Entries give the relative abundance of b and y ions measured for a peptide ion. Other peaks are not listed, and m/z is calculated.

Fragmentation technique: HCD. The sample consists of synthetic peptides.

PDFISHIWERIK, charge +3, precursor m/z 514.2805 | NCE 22
147.113,25 [y_1]
213.087,283 [b_2]
349.169,197 [b_6 2+]
360.155,60 [b_3]
366.214,26 [y_5 2+]
405.711,248 [b_7 2+]
416.298,23 [y_3]
422.756,241 [y_6 2+]
491.285,39 [y_7 2+]
498.751,33 [b_8 2+]
534.801,146 [y_8 2+]
545.341,69 [y_4]
560.271,20 [b_5]
591.343,175 [y_9 2+]
664.877,999 [y_10 2+]
697.330,174 [b_6]
697.864,31 [b_11 2+]
722.391,810 [y_11 2+]
731.420,344 [y_5]
844.504,85 [y_6]

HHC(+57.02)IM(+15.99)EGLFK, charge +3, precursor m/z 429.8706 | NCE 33
138.066,96 [b_2 2+]
147.113,999 [y_1]
218.082,146 [b_3 2+]
274.624,299 [b_4 2+]
275.125,795 [b_2]
294.181,610 [y_2]
348.141,381 [b_5 2+]
435.156,527 [b_3]
441.173,239 [b_7 2+]
464.287,351 [y_4]
548.240,436 [b_4]
593.329,317 [y_5]
740.365,136 [y_6]
881.339,120 [b_7]

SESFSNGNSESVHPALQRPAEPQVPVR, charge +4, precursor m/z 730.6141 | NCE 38
175.119,294 [y_1]
217.082,252 [b_2]
304.114,103 [b_3]
371.240,48 [y_3]
565.653,26 [y_15 3+]
695.420,291 [y_6]
730.920,137 [y_13 2+]
779.447,999 [y_14 2+]
847.976,348 [y_15 2+]
897.510,45 [y_16 2+]
941.026,257 [y_17 2+]
992.552,205 [y_9]
1005.548,95 [y_18 2+]
1049.064,117 [y_19 2+]
1134.596,47 [y_21 2+]

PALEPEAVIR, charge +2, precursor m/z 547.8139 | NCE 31
169.097,563 [b_2]
175.119,155 [y_1]
282.181,337 [b_3]
288.203,20 [y_2]
342.706,107 [y_6 2+]
411.224,377 [b_4]
458.309,61 [y_4]
587.351,26 [y_5]
637.319,24 [b_6]
684.404,999 [y_6]
813.446,277 [y_7]
926.531,385 [y_8]
997.568,220 [y_9]

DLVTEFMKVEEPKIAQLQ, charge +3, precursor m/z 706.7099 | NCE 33
147.076,927 [y_1]
229.118,999 [b_2]
260.160,322 [y_2]
328.187,196 [b_3]
388.219,25 [y_3]
399.248,26 [y_7 2+]
429.234,103 [b_4]
532.278,14 [b_9 2+]
558.277,39 [b_5]
572.340,16 [y_5]
641.872,39 [y_11 2+]
700.435,12 [y_6]
705.345,46 [b_6]
707.392,112 [y_12 2+]
780.926,52 [y_13 2+]
797.488,169 [y_7]
830.437,18 [b_14 2+]
845.448,42 [y_14 2+]
865.955,12 [b_15 2+]
895.971,181 [y_15 2+]
926.531,36 [y_8]
929.985,17 [b_16 2+]
945.506,96 [y_16 2+]
964.481,33 [b_8]
986.527,13 [b_17 2+]
1055.573,56 [y_9]
1063.549,35 [b_9]
1154.642,69 [y_10]
1192.592,28 [b_10]
1282.737,17 [y_11]
1321.634,30 [b_11]

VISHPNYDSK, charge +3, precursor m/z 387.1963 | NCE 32
147.113,145 [y_1]
213.160,47 [b_2]
219.129,3 [b_4 2+]
234.145,702 [y_2]
349.172,105 [y_3]
362.169,45 [y_6 2+]
430.698,132 [y_7 2+]
437.251,8 [b_4]
474.215,101 [y_8 2+]
512.235,141 [y_4]
530.757,59 [y_9 2+]
626.278,121 [y_5]
648.346,9 [b_6]
723.331,999 [y_6]
860.390,19 [y_7]
947.422,19 [y_8]

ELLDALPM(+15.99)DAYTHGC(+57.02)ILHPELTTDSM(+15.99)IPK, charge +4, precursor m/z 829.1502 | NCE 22
147.113,8 [y_1]
243.134,210 [b_2]
244.166,37 [y_2]
356.218,52 [b_3]
471.245,37 [b_4]
542.282,90 [b_5]
624.313,36 [y_11 2+]
655.366,89 [b_6]
689.340,13 [y_18 3+]
692.842,11 [y_12 2+]
743.694,12 [y_19 3+]
767.373,29 [y_20 3+]
807.392,24 [y_7]
887.078,999 [y_23 3+]
924.773,211 [y_24 3+]
948.452,126 [y_25 3+]
965.458,22 [b_17 2+]
986.794,234 [y_26 3+]
1024.489,166 [y_27 3+]
1033.987,14 [b_18 2+]
1247.619,14 [y_11]

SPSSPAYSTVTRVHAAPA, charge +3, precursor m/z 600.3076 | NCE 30
185.092,211 [b_2]
187.108,999 [y_2]
258.145,74 [y_3]
272.124,81 [b_3]
359.156,69 [b_4]
466.241,31 [y_5]
565.309,47 [y_6]
636.838,37 [y_12 2+]
672.357,50 [y_13 2+]
720.883,257 [y_14 2+]
735.870,59 [b_14 2+]
764.399,121 [y_15 2+]
771.389,120 [b_15 2+]
806.908,240 [b_16 2+]
807.915,216 [y_16 2+]
822.458,48 [y_8]
921.526,18 [y_9]
1022.574,18 [y_10]
1109.606,30 [y_11]
1272.670,27 [y_12]

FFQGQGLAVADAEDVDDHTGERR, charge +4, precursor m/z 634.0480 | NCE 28
175.119,25 [y_1]
295.144,48 [b_2]
331.220,30 [y_2]
378.199,95 [y_6 2+]
423.203,39 [b_3]
435.712,80 [y_7 2+]
467.211,65 [y_12 3+]
480.224,14 [b_4]
493.226,30 [y_8 2+]
505.554,20 [y_13 3+]
517.284,9 [y_4]
529.233,61 [y_14 3+]
542.760,103 [y_9 2+]
562.256,46 [y_15 3+]
585.935,7 [y_16 3+]
600.274,164 [y_10 2+]
608.283,33 [b_5]
618.332,10 [y_5]
664.795,240 [y_11 2+]
665.304,287 [b_6]
685.323,18 [y_19 3+]
700.313,362 [y_12 2+]
747.016,14 [y_21 3+]
755.391,77 [y_6]
757.827,710 [y_13 2+]
778.388,112 [b_7]
793.346,999 [y_14 2+]
842.880,300 [y_15 2+]
849.425,242 [b_8]
870.418,29 [y_7]
878.398,302 [y_16 2+]
934.940,17 [y_17 2+]
948.494,45 [b_9]
963.451,46 [y_18 2+]
1055.991,12 [y_20 2+]